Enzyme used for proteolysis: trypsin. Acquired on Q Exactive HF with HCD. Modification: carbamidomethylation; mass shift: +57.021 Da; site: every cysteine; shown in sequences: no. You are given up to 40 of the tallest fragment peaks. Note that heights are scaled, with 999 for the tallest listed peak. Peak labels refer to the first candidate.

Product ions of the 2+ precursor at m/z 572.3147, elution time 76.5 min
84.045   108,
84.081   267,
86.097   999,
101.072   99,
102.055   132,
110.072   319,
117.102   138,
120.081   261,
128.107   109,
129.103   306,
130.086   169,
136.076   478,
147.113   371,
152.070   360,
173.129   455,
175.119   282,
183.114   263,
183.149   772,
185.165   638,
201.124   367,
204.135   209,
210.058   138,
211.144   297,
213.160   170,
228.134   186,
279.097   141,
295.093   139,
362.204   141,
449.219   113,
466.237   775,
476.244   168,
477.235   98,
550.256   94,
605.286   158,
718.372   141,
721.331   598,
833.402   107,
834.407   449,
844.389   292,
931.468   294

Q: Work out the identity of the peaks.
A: immonium K-NH3 84.081; immonium L/I 86.097; y1-H2O 129.103; y1-NH3 130.086; y1 147.113; LP-CO internal 183.149; a2 185.165; y2 204.135; LP internal 211.144; b2 213.160; y4 449.219; y9^2 466.237; y7 721.331; y8 834.407; y9 931.468

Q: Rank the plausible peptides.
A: VLPLGNTNMGK - 0.99